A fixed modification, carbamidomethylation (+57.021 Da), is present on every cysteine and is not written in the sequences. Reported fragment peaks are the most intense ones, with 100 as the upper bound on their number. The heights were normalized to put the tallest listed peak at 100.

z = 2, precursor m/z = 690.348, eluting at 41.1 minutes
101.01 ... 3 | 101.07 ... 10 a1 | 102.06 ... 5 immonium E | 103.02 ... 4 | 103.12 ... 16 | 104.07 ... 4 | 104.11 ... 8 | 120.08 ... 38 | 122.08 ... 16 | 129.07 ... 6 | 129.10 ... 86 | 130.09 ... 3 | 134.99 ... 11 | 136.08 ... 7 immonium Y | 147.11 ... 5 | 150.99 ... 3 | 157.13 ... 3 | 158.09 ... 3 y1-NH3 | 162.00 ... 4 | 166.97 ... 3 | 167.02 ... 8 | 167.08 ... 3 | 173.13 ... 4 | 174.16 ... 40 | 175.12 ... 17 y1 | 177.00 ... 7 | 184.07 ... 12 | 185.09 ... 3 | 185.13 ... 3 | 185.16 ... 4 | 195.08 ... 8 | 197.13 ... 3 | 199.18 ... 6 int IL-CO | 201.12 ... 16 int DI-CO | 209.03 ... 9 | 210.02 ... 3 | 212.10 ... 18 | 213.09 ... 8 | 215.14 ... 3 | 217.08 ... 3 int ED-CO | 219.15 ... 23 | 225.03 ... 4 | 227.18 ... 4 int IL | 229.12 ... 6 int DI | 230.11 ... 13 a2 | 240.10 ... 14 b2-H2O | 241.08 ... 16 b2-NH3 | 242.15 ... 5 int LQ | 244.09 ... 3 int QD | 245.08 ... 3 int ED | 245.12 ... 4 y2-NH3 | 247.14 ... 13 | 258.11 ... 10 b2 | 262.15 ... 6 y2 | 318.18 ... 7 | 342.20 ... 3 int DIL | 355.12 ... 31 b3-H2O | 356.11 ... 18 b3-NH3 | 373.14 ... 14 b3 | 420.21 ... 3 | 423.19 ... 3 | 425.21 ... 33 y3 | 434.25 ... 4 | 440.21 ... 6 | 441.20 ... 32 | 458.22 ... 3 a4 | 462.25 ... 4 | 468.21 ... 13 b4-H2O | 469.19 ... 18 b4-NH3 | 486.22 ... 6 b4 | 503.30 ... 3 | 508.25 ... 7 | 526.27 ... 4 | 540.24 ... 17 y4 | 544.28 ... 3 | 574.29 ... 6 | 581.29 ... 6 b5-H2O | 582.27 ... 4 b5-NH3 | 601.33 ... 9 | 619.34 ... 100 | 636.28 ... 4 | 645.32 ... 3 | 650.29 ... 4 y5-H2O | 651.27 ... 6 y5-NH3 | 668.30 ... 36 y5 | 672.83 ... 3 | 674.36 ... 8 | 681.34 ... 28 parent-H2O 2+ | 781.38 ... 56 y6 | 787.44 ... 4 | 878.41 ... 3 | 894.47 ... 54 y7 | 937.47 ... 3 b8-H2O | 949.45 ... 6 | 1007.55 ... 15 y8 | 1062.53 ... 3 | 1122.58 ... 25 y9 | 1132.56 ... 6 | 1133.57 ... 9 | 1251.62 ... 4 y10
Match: QEDILLQDYSR [confident, 99%]
Modified residues: none
Formula: C59H94N16O22
Monoisotopic mass: 1378.6729 Da
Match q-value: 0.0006
Source protein: Translocon-associated protein subunit gamma (A0A1I8HH84)
Position in protein: 9-19
Measured neutral mass: 1378.681 Da
Order not shown by the fragments: none

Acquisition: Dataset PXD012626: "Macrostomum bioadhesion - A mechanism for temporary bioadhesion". Species: Macrostomum lignano. The enzyme used for digestion was trypsin. Acquisition details: instrument Q Exactive, fragmentation HCD.